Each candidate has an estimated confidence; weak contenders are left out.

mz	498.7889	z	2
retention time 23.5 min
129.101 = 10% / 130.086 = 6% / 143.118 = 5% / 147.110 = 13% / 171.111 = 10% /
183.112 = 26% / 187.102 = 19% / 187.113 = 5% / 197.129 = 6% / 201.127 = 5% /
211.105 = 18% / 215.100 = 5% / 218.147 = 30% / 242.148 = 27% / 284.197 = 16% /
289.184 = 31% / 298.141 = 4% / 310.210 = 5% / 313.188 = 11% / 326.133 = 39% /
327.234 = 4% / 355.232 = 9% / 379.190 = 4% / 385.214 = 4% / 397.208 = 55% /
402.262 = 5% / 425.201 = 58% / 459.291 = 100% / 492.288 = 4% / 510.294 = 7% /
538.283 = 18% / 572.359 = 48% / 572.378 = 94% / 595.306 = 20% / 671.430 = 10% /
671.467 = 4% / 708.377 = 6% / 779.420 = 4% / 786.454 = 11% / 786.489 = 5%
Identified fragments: 147.110 [y1+], 218.147 [y2+], 289.184 [y3+], 402.262 [y4+], 459.291 [y5+], 572.378 [y6+], 671.430 [y7+], 786.454 [y8+], 211.105 [b2+], 326.133 [b3+], 425.201 [b4+], 538.283 [b5+], 595.306 [b6+], 708.377 [b7+], 779.420 [b8+], 129.101 [y1-H2O+], 130.086 [y1-NH3+], 201.127 [y2-NH3+], 183.112 [a2+], 298.141 [a3+], 397.208 [a4+], 143.118 [LG-CO internal], 171.111 [LG internal], 215.100 [VD internal], 242.148 [GLA internal], 284.197 [LGL internal], 355.232 [LGLA internal]
Best candidate: (pyro)-QVDVLGLAAK, 0.99
Modified residues: cyclisation to pyroglutamate on the N-terminus
Elemental formula: C45H77N11O14
Calculated monoisotopic mass: 995.5651 Da
Mass error: -1.9 ppm
Explained intensity: 83%
Cleavages seen: 8 of 9
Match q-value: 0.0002
Order taken from the database: Q1-V2

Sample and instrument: Experimental condition: organism: Mycobacterium bovis BCG; medium: Sauton medium; extract: SDS-PAGE gel band, in-gel trypsin digest. Peptides were generated by digestion with trypsin. Instrument | TripleTOF 5600.